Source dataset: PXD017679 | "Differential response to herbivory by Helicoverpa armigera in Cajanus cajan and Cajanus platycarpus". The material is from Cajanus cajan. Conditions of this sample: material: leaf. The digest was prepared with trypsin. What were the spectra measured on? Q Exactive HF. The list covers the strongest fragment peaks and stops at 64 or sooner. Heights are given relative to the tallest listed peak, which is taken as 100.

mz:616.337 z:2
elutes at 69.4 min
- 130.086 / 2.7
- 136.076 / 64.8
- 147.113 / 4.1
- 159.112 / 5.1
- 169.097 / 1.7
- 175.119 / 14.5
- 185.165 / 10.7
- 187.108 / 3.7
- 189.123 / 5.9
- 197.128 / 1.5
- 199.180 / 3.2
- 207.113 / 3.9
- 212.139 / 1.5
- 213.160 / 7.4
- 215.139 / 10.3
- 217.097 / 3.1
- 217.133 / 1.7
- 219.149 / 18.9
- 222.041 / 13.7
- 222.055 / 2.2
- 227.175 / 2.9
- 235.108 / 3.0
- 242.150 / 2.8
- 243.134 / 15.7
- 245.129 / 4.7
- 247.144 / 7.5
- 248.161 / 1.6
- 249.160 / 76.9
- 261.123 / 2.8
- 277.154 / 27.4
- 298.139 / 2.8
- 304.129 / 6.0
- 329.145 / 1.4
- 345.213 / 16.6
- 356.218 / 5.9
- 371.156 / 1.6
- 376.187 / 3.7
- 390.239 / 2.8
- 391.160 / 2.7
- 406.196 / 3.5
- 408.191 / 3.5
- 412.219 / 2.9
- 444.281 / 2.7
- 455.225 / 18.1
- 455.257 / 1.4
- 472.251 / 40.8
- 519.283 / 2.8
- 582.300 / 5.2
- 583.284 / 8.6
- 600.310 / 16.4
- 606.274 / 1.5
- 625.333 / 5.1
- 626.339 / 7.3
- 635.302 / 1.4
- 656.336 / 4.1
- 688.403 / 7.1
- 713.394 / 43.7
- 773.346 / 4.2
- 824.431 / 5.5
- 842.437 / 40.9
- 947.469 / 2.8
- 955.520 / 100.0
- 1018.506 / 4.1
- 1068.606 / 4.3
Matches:
1. YILELQPAER (0.99)
Modifications: none
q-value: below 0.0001
Protein: demethylphylloquinone reductase (KK1_040351, A0A151R7B7)
Protein positions: 347-356
Species: Cajanus cajan
Annotation: 175.119 -> y1; 472.251 -> y4; 600.310 -> y5; 713.394 -> y6; 842.437 -> y7; 955.520 -> y8; 1068.606 -> y9; 277.154 -> b2; 390.239 -> b3; 519.283 -> b4; 455.225 -> y4-NH3; 582.300 -> y5-H2O; 583.284 -> y5-NH3; 824.431 -> y7-H2O; 249.160 -> a2; 169.097 -> internal PA; 199.180 -> internal IL-CO; 215.139 -> internal LE-CO; 227.175 -> internal IL; 242.150 -> internal LQ; 243.134 -> internal LE; 298.139 -> internal PAE; 356.218 -> internal ILE; 136.076 -> Imm-Y